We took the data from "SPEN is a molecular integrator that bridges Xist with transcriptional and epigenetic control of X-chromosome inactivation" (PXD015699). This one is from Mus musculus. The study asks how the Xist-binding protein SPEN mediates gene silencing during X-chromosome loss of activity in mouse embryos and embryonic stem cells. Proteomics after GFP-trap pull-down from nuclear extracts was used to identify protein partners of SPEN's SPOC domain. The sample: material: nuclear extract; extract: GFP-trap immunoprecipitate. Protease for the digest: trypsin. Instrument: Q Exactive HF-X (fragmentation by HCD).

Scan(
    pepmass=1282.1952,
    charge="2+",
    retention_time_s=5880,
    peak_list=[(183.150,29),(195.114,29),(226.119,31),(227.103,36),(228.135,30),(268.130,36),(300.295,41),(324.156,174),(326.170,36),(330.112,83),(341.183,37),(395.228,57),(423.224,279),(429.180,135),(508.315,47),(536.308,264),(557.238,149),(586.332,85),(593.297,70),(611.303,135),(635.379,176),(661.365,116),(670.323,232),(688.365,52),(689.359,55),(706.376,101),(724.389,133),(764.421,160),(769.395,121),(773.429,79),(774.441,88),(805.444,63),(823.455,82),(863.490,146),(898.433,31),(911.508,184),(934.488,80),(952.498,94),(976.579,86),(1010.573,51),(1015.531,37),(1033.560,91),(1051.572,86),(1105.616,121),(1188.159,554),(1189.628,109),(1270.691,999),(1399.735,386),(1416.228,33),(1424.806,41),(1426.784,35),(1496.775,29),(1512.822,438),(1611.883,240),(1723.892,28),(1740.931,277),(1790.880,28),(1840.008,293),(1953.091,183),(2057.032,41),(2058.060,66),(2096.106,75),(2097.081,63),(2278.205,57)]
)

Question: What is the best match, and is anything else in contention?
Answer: STPPEVIVEVLEPYVHLTTANVR [0.99]

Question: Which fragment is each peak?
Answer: {"195.114": "internal PP", "227.103": "internal PE", "268.130": "b_3-H2O", "324.156": "internal PPE", "326.170": "internal PEV", "423.224": "internal PPEV", "536.308": "internal PPEVI", "593.297": "b_6-H2O", "611.303": "b_6", "635.379": "internal PPEVIV", "661.365": "y_6", "706.376": "b_7-H2O", "724.389": "b_7", "774.441": "y_7", "805.444": "b_8-H2O", "823.455": "b_8", "911.508": "y_8", "934.488": "b_9-H2O", "952.498": "b_9", "1010.573": "y_9", "1033.560": "b_10-H2O", "1051.572": "b_10", "1188.159": "y_21++", "1270.691": "y_11", "1399.735": "y_12", "1512.822": "y_13", "1611.883": "y_14", "1723.892": "y_15-NH3", "1740.931": "y_15", "1840.008": "y_16", "1953.091": "y_17"}

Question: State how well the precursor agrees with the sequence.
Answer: theoretical_mz=1282.1920; error=+2.5 ppm.